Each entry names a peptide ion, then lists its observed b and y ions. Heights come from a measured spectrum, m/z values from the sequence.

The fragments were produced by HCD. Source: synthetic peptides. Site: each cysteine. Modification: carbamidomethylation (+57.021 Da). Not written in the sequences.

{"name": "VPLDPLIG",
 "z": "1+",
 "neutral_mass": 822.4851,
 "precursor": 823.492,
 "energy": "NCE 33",
 "data": [
  {"peak_mz": 189.123, "I": 80, "ann": "y2+"},
  {"peak_mz": 197.128, "I": 220, "ann": "b2+"},
  {"peak_mz": 302.207, "I": 40, "ann": "y3+"},
  {"peak_mz": 310.213, "I": 110, "ann": "b3+"},
  {"peak_mz": 399.260, "I": 630, "ann": "y4+"},
  {"peak_mz": 425.239, "I": 1000, "ann": "b4+"},
  {"peak_mz": 514.287, "I": 80, "ann": "y5+"},
  {"peak_mz": 522.292, "I": 150, "ann": "b5+"},
  {"peak_mz": 635.376, "I": 480, "ann": "b6+"},
  {"peak_mz": 724.424, "I": 170, "ann": "y7+"},
  {"peak_mz": 748.460, "I": 270, "ann": "b7+"}
]}

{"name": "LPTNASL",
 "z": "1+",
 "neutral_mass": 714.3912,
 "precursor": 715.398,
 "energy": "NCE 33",
 "data": [
  {"peak_mz": 211.144, "I": 411, "ann": "b2+"},
  {"peak_mz": 219.134, "I": 144, "ann": "y2+"},
  {"peak_mz": 290.171, "I": 133, "ann": "y3+"},
  {"peak_mz": 312.192, "I": 300, "ann": "b3+"},
  {"peak_mz": 404.214, "I": 111, "ann": "y4+"},
  {"peak_mz": 426.235, "I": 456, "ann": "b4+"},
  {"peak_mz": 497.272, "I": 811, "ann": "b5+"},
  {"peak_mz": 505.262, "I": 133, "ann": "y5+"},
  {"peak_mz": 584.304, "I": 400, "ann": "b6+"},
  {"peak_mz": 602.314, "I": 1000, "ann": "y6+"}
]}

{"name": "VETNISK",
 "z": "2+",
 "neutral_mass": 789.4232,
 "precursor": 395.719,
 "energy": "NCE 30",
 "data": [
  {"peak_mz": 147.113, "I": 250, "ann": "y1+"},
  {"peak_mz": 229.118, "I": 370, "ann": "b2+"},
  {"peak_mz": 234.145, "I": 560, "ann": "y2+"},
  {"peak_mz": 330.166, "I": 10, "ann": "b3+"},
  {"peak_mz": 347.229, "I": 250, "ann": "y3+"},
  {"peak_mz": 461.272, "I": 130, "ann": "y4+"},
  {"peak_mz": 562.320, "I": 1000, "ann": "y5+"},
  {"peak_mz": 691.362, "I": 810, "ann": "y6+"}
]}

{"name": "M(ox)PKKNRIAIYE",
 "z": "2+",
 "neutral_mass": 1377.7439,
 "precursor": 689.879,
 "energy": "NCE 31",
 "data": [
  {"peak_mz": 148.060, "I": 104, "ann": "y1+"},
  {"peak_mz": 245.095, "I": 90, "ann": "b2+"},
  {"peak_mz": 311.124, "I": 642, "ann": "y2+"},
  {"peak_mz": 373.190, "I": 90, "ann": "b3+"},
  {"peak_mz": 386.218, "I": 45, "ann": "b6++"},
  {"peak_mz": 424.208, "I": 45, "ann": "y3+"},
  {"peak_mz": 442.760, "I": 45, "ann": "b7++"},
  {"peak_mz": 478.279, "I": 418, "ann": "b8++"},
  {"peak_mz": 495.245, "I": 15, "ann": "y4+"},
  {"peak_mz": 501.285, "I": 30, "ann": "b4+"},
  {"peak_mz": 503.788, "I": 90, "ann": "y8++"},
  {"peak_mz": 534.821, "I": 955, "ann": "b9++"},
  {"peak_mz": 567.835, "I": 746, "ann": "y9++"},
  {"peak_mz": 608.329, "I": 15, "ann": "y5+"},
  {"peak_mz": 615.328, "I": 30, "ann": "b5+"},
  {"peak_mz": 616.353, "I": 1000, "ann": "b10++"},
  {"peak_mz": 764.430, "I": 60, "ann": "y6+"},
  {"peak_mz": 771.429, "I": 15, "ann": "b6+"},
  {"peak_mz": 878.473, "I": 313, "ann": "y7+"},
  {"peak_mz": 884.513, "I": 30, "ann": "b7+"},
  {"peak_mz": 955.551, "I": 75, "ann": "b8+"},
  {"peak_mz": 1006.568, "I": 448, "ann": "y8+"},
  {"peak_mz": 1068.635, "I": 119, "ann": "b9+"},
  {"peak_mz": 1134.663, "I": 194, "ann": "y9+"},
  {"peak_mz": 1231.716, "I": 104, "ann": "y10+"}
]}

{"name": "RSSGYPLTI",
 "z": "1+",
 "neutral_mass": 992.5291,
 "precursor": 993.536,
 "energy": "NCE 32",
 "data": [
  {"peak_mz": 233.150, "I": 250, "ann": "y2+"},
  {"peak_mz": 388.194, "I": 320, "ann": "b4+"},
  {"peak_mz": 443.286, "I": 1000, "ann": "y4+"},
  {"peak_mz": 551.257, "I": 830, "ann": "b5+"},
  {"peak_mz": 761.394, "I": 300, "ann": "b7+"},
  {"peak_mz": 862.442, "I": 770, "ann": "b8+"}
]}

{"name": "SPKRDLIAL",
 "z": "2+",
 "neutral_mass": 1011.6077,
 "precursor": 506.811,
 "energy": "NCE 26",
 "data": [
  {"peak_mz": 132.102, "I": 120, "ann": "y1+"},
  {"peak_mz": 185.092, "I": 40, "ann": "b2+"},
  {"peak_mz": 203.139, "I": 310, "ann": "y2+"},
  {"peak_mz": 292.661, "I": 20, "ann": "b5++"},
  {"peak_mz": 313.187, "I": 10, "ann": "b3+"},
  {"peak_mz": 316.223, "I": 20, "ann": "y3+"},
  {"peak_mz": 349.203, "I": 100, "ann": "b6++"},
  {"peak_mz": 405.745, "I": 860, "ann": "b7++"},
  {"peak_mz": 414.769, "I": 120, "ann": "y7++"},
  {"peak_mz": 441.264, "I": 1000, "ann": "b8++"},
  {"peak_mz": 463.295, "I": 110, "ann": "y8++"},
  {"peak_mz": 469.288, "I": 10, "ann": "b4+"},
  {"peak_mz": 584.315, "I": 60, "ann": "b5+"},
  {"peak_mz": 697.399, "I": 140, "ann": "b6+"},
  {"peak_mz": 700.435, "I": 40, "ann": "y6+"},
  {"peak_mz": 810.483, "I": 390, "ann": "b7+"},
  {"peak_mz": 828.530, "I": 70, "ann": "y7+"},
  {"peak_mz": 881.520, "I": 130, "ann": "b8+"}
]}

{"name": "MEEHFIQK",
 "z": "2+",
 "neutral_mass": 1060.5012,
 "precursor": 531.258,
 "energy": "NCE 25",
 "data": [
  {"peak_mz": 147.113, "I": 650, "ann": "y1+"},
  {"peak_mz": 261.090, "I": 690, "ann": "b2+"},
  {"peak_mz": 275.171, "I": 170, "ann": "y2+"},
  {"peak_mz": 336.695, "I": 60, "ann": "y5++"},
  {"peak_mz": 388.255, "I": 230, "ann": "y3+"},
  {"peak_mz": 390.133, "I": 170, "ann": "b3+"},
  {"peak_mz": 401.216, "I": 460, "ann": "y6++"},
  {"peak_mz": 458.205, "I": 60, "ann": "b7++"},
  {"peak_mz": 465.738, "I": 470, "ann": "y7++"},
  {"peak_mz": 527.192, "I": 230, "ann": "b4+"},
  {"peak_mz": 535.324, "I": 440, "ann": "y4+"},
  {"peak_mz": 672.383, "I": 530, "ann": "y5+"},
  {"peak_mz": 674.260, "I": 400, "ann": "b5+"},
  {"peak_mz": 787.344, "I": 630, "ann": "b6+"},
  {"peak_mz": 801.425, "I": 1000, "ann": "y6+"},
  {"peak_mz": 915.403, "I": 620, "ann": "b7+"},
  {"peak_mz": 930.468, "I": 560, "ann": "y7+"}
]}

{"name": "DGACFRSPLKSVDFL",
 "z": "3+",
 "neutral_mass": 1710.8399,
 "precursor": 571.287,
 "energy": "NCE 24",
 "data": [
  {"peak_mz": 132.102, "I": 870, "ann": "y1+"},
  {"peak_mz": 173.056, "I": 250, "ann": "b2+"},
  {"peak_mz": 244.093, "I": 150, "ann": "b3+"},
  {"peak_mz": 279.170, "I": 240, "ann": "y2+"},
  {"peak_mz": 354.150, "I": 30, "ann": "b6++"},
  {"peak_mz": 397.666, "I": 40, "ann": "b7++"},
  {"peak_mz": 404.123, "I": 50, "ann": "b4+"},
  {"peak_mz": 459.768, "I": 40, "ann": "y8++"},
  {"peak_mz": 551.192, "I": 20, "ann": "b5+"},
  {"peak_mz": 566.782, "I": 40, "ann": "b10++"},
  {"peak_mz": 581.335, "I": 40, "ann": "y10++"},
  {"peak_mz": 654.869, "I": 190, "ann": "y11++"},
  {"peak_mz": 659.832, "I": 100, "ann": "b12++"},
  {"peak_mz": 707.293, "I": 90, "ann": "b6+"},
  {"peak_mz": 717.346, "I": 1000, "ann": "b13++"},
  {"peak_mz": 734.884, "I": 460, "ann": "y12++"},
  {"peak_mz": 770.403, "I": 240, "ann": "y13++"},
  {"peak_mz": 790.880, "I": 840, "ann": "b14++"},
  {"peak_mz": 794.325, "I": 100, "ann": "b7+"},
  {"peak_mz": 798.914, "I": 40, "ann": "y14++"},
  {"peak_mz": 918.529, "I": 30, "ann": "y8+"},
  {"peak_mz": 1004.462, "I": 140, "ann": "b9+"}
]}

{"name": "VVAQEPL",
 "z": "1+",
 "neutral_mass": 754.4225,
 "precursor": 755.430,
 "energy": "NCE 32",
 "data": [
  {"peak_mz": 132.102, "I": 200, "ann": "y1+"},
  {"peak_mz": 199.144, "I": 460, "ann": "b2+"},
  {"peak_mz": 229.155, "I": 1000, "ann": "y2+"},
  {"peak_mz": 270.181, "I": 210, "ann": "b3+"},
  {"peak_mz": 398.240, "I": 310, "ann": "b4+"},
  {"peak_mz": 527.282, "I": 360, "ann": "b5+"}
]}

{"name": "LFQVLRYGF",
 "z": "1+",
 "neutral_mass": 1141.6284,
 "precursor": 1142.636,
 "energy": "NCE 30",
 "data": [
  {"peak_mz": 261.160, "I": 220, "ann": "b2+"},
  {"peak_mz": 389.218, "I": 1000, "ann": "b3+"},
  {"peak_mz": 488.287, "I": 510, "ann": "b4+"},
  {"peak_mz": 542.272, "I": 150, "ann": "y4+"},
  {"peak_mz": 655.356, "I": 180, "ann": "y5+"},
  {"peak_mz": 754.425, "I": 150, "ann": "y6+"},
  {"peak_mz": 757.472, "I": 670, "ann": "b6+"},
  {"peak_mz": 920.535, "I": 160, "ann": "b7+"}
]}

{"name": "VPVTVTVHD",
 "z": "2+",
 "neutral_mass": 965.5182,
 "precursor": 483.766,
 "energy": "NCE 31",
 "data": [
  {"peak_mz": 197.128, "I": 530, "ann": "b2+"},
  {"peak_mz": 271.104, "I": 740, "ann": "y2+"},
  {"peak_mz": 296.197, "I": 50, "ann": "b3+"},
  {"peak_mz": 370.172, "I": 110, "ann": "y3+"},
  {"peak_mz": 397.245, "I": 50, "ann": "b4+"},
  {"peak_mz": 434.232, "I": 670, "ann": "y8++"},
  {"peak_mz": 471.220, "I": 240, "ann": "y4+"},
  {"peak_mz": 570.288, "I": 190, "ann": "y5+"},
  {"peak_mz": 671.336, "I": 1000, "ann": "y6+"},
  {"peak_mz": 770.404, "I": 380, "ann": "y7+"},
  {"peak_mz": 867.457, "I": 160, "ann": "y8+"}
]}

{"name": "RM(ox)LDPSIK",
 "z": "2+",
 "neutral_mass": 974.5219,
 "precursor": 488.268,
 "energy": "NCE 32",
 "data": [
  {"peak_mz": 147.113, "I": 250, "ann": "y1+"},
  {"peak_mz": 260.197, "I": 170, "ann": "y2+"},
  {"peak_mz": 266.631, "I": 30, "ann": "b4++"},
  {"peak_mz": 315.157, "I": 20, "ann": "b5++"},
  {"peak_mz": 347.229, "I": 80, "ann": "y3+"},
  {"peak_mz": 444.282, "I": 1000, "ann": "y4+"},
  {"peak_mz": 532.255, "I": 920, "ann": "b4+"},
  {"peak_mz": 629.308, "I": 30, "ann": "b5+"},
  {"peak_mz": 716.340, "I": 270, "ann": "b6+"},
  {"peak_mz": 829.424, "I": 100, "ann": "b7+"}
]}

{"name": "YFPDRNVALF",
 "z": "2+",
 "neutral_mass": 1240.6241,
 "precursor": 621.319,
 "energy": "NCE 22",
 "data": [
  {"peak_mz": 166.086, "I": 270, "ann": "y1+"},
  {"peak_mz": 279.170, "I": 240, "ann": "y2+"},
  {"peak_mz": 311.139, "I": 400, "ann": "b2+"},
  {"peak_mz": 350.207, "I": 30, "ann": "y3+"},
  {"peak_mz": 446.719, "I": 40, "ann": "b7++"},
  {"peak_mz": 466.253, "I": 930, "ann": "y8++"},
  {"peak_mz": 482.238, "I": 230, "ann": "b8++"},
  {"peak_mz": 538.780, "I": 440, "ann": "b9++"},
  {"peak_mz": 539.788, "I": 60, "ann": "y9++"},
  {"peak_mz": 834.447, "I": 40, "ann": "y7+"},
  {"peak_mz": 892.431, "I": 100, "ann": "b7+"},
  {"peak_mz": 931.500, "I": 1000, "ann": "y8+"},
  {"peak_mz": 963.468, "I": 410, "ann": "b8+"},
  {"peak_mz": 1076.552, "I": 180, "ann": "b9+"}
]}

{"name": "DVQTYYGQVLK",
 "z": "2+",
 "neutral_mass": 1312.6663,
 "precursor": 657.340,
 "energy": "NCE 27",
 "data": [
  {"peak_mz": 147.113, "I": 214, "ann": "y1+"},
  {"peak_mz": 215.103, "I": 494, "ann": "b2+"},
  {"peak_mz": 260.197, "I": 180, "ann": "y2+"},
  {"peak_mz": 343.161, "I": 315, "ann": "b3+"},
  {"peak_mz": 359.265, "I": 135, "ann": "y3+"},
  {"peak_mz": 435.740, "I": 34, "ann": "y7++"},
  {"peak_mz": 444.209, "I": 202, "ann": "b4+"},
  {"peak_mz": 487.324, "I": 56, "ann": "y4+"},
  {"peak_mz": 544.345, "I": 584, "ann": "y5+"},
  {"peak_mz": 550.293, "I": 124, "ann": "y9++"},
  {"peak_mz": 607.272, "I": 34, "ann": "b5+"},
  {"peak_mz": 707.409, "I": 843, "ann": "y6+"},
  {"peak_mz": 770.336, "I": 22, "ann": "b6+"},
  {"peak_mz": 870.472, "I": 629, "ann": "y7+"},
  {"peak_mz": 971.520, "I": 1000, "ann": "y8+"},
  {"peak_mz": 1054.484, "I": 22, "ann": "b9+"},
  {"peak_mz": 1099.578, "I": 315, "ann": "y9+"}
]}